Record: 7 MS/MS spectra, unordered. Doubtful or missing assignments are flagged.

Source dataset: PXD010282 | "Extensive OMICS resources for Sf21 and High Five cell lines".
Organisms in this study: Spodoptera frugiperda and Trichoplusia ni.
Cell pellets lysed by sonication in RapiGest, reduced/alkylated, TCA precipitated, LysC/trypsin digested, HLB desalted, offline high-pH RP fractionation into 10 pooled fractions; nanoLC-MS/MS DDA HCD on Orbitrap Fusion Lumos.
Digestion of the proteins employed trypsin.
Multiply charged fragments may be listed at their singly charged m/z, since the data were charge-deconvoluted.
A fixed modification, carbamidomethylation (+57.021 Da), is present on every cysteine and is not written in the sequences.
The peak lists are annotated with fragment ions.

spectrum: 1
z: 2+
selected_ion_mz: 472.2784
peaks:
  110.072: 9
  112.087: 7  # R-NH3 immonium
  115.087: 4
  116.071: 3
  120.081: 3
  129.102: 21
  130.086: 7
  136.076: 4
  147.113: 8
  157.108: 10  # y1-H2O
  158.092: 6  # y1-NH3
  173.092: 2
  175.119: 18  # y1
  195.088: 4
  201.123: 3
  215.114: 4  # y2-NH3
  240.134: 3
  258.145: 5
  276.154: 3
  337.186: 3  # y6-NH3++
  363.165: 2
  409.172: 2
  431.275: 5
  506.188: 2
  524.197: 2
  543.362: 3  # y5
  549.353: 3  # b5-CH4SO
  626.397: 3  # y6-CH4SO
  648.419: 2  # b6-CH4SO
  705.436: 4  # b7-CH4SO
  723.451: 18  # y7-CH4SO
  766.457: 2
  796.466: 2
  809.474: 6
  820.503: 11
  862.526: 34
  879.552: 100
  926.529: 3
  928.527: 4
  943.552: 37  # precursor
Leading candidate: RPM(ox)LVVGR (likely, 80%); or RPM(ox)IVVGR (long shot, 10%)

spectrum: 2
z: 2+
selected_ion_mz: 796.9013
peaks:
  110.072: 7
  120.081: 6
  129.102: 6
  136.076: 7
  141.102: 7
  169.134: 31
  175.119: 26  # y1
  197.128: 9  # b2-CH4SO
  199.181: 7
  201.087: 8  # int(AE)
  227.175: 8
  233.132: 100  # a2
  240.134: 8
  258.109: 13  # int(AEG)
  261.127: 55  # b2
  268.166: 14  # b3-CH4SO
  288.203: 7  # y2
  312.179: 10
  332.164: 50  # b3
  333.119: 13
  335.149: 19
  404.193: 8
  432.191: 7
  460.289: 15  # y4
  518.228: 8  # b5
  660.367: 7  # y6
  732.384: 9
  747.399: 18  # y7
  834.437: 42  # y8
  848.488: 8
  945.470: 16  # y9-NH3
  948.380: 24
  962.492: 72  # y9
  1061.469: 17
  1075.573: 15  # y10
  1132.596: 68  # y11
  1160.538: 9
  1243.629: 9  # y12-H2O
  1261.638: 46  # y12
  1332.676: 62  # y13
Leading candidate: M(ox)IAEGIQSSAETALR (near certain, 99%)
Explained intensity: 76%; Backbone bonds with an ion: 11 of 14

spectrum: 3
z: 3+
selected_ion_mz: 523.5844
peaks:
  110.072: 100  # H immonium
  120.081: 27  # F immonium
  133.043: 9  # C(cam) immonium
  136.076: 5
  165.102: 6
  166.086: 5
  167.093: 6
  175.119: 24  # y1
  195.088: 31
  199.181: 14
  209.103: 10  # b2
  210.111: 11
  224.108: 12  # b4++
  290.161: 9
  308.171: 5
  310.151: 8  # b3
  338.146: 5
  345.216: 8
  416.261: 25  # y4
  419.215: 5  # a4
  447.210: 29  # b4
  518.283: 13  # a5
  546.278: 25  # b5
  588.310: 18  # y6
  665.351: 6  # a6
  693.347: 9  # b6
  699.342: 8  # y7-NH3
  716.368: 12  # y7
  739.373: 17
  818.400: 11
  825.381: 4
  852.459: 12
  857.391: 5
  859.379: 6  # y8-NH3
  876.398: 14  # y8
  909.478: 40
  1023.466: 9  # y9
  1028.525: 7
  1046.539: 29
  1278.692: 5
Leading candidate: HATHVFCQGDAAVR (near certain, 99%)
Explained intensity: 61%; Backbone bonds with an ion: 9 of 13; Taxon: Spodoptera frugiperda

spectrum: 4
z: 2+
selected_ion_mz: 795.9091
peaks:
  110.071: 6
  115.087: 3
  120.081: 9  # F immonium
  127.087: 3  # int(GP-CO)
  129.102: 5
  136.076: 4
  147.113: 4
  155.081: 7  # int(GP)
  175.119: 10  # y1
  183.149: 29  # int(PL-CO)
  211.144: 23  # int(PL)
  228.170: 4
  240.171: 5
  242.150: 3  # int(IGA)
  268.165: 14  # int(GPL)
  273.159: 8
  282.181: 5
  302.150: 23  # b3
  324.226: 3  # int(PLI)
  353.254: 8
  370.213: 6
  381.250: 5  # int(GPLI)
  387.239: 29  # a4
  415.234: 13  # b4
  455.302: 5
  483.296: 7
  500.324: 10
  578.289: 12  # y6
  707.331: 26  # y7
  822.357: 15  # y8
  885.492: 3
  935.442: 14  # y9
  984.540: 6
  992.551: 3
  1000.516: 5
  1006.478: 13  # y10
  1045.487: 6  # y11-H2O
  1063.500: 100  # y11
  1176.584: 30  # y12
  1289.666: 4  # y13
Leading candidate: FGPLIGAIDEGTSSAR (near certain, 99%)
Explained intensity: 81%; Backbone bonds with an ion: 9 of 15

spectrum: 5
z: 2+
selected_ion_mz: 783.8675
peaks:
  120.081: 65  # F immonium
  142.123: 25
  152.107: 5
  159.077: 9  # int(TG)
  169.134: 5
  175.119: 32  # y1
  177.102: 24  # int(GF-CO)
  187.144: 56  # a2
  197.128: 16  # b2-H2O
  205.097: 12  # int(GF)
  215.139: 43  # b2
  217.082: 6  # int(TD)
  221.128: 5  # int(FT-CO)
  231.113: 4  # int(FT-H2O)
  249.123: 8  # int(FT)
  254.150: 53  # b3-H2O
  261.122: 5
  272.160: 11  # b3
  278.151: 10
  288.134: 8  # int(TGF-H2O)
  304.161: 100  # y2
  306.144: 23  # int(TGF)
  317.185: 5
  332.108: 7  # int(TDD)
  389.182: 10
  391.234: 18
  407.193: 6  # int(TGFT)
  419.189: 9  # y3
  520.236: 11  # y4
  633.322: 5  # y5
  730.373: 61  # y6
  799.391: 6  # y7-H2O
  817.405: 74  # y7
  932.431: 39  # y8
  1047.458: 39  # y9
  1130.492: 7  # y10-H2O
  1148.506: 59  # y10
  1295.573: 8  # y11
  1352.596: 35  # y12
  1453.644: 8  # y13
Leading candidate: ITGFTDDSPLTDER (near certain, 99%)
Explained intensity: 91%; Backbone bonds with an ion: 13 of 13; Taxon: Spodoptera frugiperda

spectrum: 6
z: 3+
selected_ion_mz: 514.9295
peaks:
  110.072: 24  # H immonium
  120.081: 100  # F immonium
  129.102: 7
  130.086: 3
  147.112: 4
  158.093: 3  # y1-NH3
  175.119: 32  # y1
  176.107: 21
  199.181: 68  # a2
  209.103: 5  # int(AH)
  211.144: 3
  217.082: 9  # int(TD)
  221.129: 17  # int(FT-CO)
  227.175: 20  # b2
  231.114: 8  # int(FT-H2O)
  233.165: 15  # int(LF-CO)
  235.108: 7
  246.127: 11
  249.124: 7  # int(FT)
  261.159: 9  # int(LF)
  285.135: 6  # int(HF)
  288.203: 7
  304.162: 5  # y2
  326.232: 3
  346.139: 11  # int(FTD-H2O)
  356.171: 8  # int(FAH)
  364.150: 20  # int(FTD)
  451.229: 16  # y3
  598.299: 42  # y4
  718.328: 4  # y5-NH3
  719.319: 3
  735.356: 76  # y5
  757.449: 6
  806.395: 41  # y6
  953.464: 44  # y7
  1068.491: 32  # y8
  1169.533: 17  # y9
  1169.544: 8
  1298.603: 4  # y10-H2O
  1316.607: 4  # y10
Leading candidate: ILFTDFAHFFER (near certain, 99%)
Explained intensity: 89%; Backbone bonds with an ion: 10 of 11; Taxon: Spodoptera frugiperda

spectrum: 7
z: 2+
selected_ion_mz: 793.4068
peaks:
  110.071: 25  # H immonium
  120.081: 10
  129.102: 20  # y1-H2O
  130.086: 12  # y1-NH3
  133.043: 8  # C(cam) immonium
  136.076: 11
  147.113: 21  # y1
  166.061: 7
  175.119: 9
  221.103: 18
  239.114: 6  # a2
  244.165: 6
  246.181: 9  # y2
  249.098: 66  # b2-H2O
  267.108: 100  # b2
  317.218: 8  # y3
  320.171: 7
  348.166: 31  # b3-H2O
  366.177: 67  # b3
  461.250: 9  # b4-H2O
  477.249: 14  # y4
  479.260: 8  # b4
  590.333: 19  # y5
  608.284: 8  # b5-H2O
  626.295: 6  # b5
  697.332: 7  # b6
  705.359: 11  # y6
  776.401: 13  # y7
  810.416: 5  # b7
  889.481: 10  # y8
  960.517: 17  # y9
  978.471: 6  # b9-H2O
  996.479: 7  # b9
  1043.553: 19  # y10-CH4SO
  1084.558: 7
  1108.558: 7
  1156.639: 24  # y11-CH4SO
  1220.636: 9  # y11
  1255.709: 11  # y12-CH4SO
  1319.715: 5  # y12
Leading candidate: EHVLM(ox)ALADLCAVK (near certain, 99%)
Explained intensity: 87%; Backbone bonds with an ion: 12 of 13